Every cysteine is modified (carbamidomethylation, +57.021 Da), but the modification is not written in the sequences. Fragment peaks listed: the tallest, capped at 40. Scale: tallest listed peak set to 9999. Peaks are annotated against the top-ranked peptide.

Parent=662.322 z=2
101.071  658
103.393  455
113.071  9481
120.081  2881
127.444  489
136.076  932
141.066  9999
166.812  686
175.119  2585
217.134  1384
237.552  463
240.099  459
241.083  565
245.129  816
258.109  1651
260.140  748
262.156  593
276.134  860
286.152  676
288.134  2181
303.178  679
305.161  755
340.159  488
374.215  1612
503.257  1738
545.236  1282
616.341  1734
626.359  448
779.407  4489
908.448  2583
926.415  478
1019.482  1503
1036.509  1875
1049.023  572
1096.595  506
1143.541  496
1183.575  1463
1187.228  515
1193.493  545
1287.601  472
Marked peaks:
175.119,y1
303.178,y2
374.215,y3
503.257,y4
616.341,y5
779.407,y6
908.448,y7
1036.509,y8
1183.575,y9
141.066,b1
288.134,b2
545.236,b4
286.152,y2-NH3
1019.482,y8-NH3
113.071,a1
260.140,a2
240.099,int QE-H2O
258.109,int QE
276.134,int FQ
101.071,immonium Q
120.081,immonium F
136.076,immonium Y
First choice: (carb)-PFQEYLEAQR [0.99]
Modified residues: carbamylation on the N-terminus
Molecular formula: C59H86N16O19
Monoisotopic mass: 1322.6255 Da
Explained intensity: 83%
Protein match: Vacuole membrane protein 1 (VMP1, Q96GC9)
Protein positions: 337-346
Protein's organism: Homo sapiens
Observed mass: 1322.629 Da
Residues whose order the peaks leave open: none

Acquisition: The biological source of the sample is Homo sapiens. Recorded for this sample: clinical group: histologically normal; time: adult; material: monocytes; extract: basic reversed-phase peptide fractionation; method: basic reversed-phase fractionation, LTQ Orbitrap Velos; fraction: 11. The proteins had been digested by trypsin. Ions fragmented via HCD.